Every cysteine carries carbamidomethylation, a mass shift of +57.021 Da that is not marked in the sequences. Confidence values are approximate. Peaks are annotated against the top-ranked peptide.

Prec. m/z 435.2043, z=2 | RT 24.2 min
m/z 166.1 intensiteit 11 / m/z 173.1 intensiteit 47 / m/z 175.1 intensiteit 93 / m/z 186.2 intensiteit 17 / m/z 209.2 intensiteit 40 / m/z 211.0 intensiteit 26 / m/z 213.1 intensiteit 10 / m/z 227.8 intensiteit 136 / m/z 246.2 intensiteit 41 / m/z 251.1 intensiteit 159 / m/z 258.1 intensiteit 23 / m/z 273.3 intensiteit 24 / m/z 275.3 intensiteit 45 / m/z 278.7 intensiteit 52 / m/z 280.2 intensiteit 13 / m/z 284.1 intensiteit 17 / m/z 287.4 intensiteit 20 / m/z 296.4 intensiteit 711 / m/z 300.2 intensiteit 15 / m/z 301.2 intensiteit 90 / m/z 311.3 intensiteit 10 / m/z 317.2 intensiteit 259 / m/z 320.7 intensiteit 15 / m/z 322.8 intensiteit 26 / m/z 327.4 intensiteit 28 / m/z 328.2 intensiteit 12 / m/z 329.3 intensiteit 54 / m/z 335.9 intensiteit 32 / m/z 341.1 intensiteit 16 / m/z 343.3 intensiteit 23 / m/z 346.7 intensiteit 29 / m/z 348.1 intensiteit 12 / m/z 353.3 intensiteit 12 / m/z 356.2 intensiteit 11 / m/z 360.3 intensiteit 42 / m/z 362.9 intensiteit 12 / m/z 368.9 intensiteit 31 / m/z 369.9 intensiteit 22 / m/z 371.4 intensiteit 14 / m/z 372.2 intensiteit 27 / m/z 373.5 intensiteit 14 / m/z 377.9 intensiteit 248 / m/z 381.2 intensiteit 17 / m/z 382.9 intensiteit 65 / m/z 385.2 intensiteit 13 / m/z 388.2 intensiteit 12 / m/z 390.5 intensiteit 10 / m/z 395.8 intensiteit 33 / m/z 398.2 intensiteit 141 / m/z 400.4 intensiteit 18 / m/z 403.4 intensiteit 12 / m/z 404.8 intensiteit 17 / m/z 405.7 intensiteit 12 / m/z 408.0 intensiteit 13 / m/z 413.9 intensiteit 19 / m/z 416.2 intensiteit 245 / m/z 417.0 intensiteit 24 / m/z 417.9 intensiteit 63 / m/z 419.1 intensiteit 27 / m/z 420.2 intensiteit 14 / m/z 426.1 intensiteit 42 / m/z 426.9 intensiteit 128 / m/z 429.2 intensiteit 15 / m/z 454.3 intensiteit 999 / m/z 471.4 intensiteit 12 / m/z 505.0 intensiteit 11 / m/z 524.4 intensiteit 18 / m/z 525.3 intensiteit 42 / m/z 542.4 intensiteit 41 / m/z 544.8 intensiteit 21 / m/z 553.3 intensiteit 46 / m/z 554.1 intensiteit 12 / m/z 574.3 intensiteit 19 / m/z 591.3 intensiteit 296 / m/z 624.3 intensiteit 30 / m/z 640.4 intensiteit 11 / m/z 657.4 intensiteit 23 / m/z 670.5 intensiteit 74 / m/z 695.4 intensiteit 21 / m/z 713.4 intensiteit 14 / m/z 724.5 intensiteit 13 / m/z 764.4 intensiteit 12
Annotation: 175.1 y1 +R, 246.2 y2 +A, 317.2 y3 +A, 454.3 y4 +H, 227.8 y4++, 591.3 y5 +H, 296.4 y5++, 377.9 y6++ +Y, 416.2 b3 +DYH, 553.3 b4 +H, 624.3 b5 +A, 695.4 b6 +A, 398.2 b3-H2O, 251.1 a2, 525.3 a4, 417.0 b3 isotope, 554.1 b4 isotope
Likeliest peptide: DYHHAAR
Confidence: firm, 99%
Mass error: +0.1 ppm
Share of listed intensity explained: 67%
Cleavages seen: 6 of 6
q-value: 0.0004
Protein: Myelin basic protein (MBP, A0ABM5GB13)
Order not shown by the fragments: none

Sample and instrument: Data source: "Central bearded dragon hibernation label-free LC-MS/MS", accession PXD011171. Sampled organism(s): Pogona vitticeps. Tissue homogenized in RIPA buffer with protease inhibitors, trypsin digestion, nanoLC C18 60 min gradient, Orbitrap Fusion Lumos positive DDA, HCD with ion-trap MS2, label-free quantification, Mascot search. The peptides come from proteins digested with trypsin. Acquisition instrument: Orbitrap Fusion Lumos. Fragment m/z values are accurate only to about 0.5.